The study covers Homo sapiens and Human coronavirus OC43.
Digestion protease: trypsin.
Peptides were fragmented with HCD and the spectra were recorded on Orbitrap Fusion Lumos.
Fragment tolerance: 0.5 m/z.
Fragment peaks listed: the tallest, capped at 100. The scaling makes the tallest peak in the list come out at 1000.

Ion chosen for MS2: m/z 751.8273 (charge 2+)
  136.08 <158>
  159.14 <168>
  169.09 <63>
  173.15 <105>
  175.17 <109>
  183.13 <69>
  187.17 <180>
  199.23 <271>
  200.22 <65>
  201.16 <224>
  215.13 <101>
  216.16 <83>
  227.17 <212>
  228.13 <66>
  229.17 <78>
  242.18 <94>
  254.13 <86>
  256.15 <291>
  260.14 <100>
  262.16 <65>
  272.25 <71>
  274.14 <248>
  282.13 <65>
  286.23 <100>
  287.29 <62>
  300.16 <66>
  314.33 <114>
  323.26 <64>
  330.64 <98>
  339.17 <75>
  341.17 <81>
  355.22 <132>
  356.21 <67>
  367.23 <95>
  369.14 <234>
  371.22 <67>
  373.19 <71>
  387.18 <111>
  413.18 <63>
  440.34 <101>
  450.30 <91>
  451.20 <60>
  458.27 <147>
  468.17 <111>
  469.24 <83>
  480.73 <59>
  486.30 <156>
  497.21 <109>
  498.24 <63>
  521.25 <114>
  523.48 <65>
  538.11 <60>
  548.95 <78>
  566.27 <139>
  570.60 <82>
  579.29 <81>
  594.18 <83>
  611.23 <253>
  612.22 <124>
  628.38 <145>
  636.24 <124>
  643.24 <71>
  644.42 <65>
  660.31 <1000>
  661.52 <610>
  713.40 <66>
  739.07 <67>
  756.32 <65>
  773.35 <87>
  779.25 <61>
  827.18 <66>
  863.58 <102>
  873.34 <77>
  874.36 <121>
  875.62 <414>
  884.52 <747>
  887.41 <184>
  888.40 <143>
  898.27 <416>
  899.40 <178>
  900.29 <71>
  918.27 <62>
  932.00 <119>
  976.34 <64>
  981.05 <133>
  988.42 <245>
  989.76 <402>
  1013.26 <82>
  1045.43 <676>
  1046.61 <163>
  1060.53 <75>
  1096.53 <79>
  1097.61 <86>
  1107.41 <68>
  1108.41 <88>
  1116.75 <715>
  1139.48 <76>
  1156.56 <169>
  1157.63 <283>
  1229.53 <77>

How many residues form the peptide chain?
The peptide is 13 residues long.

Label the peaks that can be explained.
y(2) +DK (262.16); y(4) +C(cam)V (521.25); y(5) +D (636.24); y(7) +FD (898.27); y(8) +F (1045.43); y(8)²⁺ (523.48); y(9) +A (1116.75); y(10) +L (1229.53); b(2) +DA (187.17); b(3) +S (274.14); b(4) +L (387.18); b(5) +A (458.27); b(2)-H2O (169.09); b(3)-H2O (256.15); b(4)-H2O (369.14); b(5)-H2O (440.34); a(2) (159.14); y(7)+i (899.40); y(8)+i (1046.61)

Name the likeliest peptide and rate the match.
{"DASLAFFDDC(cam)VDK": 0.99}